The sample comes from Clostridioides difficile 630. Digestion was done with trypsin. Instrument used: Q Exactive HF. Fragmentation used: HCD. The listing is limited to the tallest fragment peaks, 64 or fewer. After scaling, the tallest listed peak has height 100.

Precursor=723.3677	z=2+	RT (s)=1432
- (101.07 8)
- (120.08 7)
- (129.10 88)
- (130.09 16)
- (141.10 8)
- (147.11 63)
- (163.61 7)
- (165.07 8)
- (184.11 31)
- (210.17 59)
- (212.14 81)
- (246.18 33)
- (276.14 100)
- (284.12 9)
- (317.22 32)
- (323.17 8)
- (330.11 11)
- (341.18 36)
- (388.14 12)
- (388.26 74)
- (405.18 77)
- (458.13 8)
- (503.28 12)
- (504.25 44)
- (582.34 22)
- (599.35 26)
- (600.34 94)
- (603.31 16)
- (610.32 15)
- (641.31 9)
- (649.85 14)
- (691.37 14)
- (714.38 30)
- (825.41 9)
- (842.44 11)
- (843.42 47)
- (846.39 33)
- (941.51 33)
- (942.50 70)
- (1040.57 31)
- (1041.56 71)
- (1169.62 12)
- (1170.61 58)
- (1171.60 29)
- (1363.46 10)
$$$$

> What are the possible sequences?
M[+15.9949]KEVVENPN[+0.9840]AAVK
ID confidence: 0.99
Alternatives: nothing close

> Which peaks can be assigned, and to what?
y1 (147.11) | y2 (246.18) | y3 (317.22) | y4 (388.26) | y5 (503.28) | y6 (600.34) | y7 (714.38) | y8 (843.42) | y9 (942.50) | y10 (1041.56) | y11 (1170.61) | y12²⁺ (649.85) | b2 (276.14) | b3 (405.18) | b4 (504.25) | b5 (603.31) | b7 (846.39) | y1-H2O (129.10) | y1-NH3 (130.09) | y8-H2O (825.41) | b2-CH4SO (212.14) | b3-CH4SO (341.18) | b12-H2O²⁺ (641.31) | p-CH4SO²⁺ (691.37) | internal-PN[+0.9840]A (284.12)

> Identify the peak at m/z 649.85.
m/z: 649.85 | Ion: y12²⁺ | Description: the last 12 residues (KEVVENPNAAVK), charge 2+

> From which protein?
(R)-2-hydroxyisocaproyl-CoA dehydratase beta subunit (hadC, Q5U923), residues 8 to 20.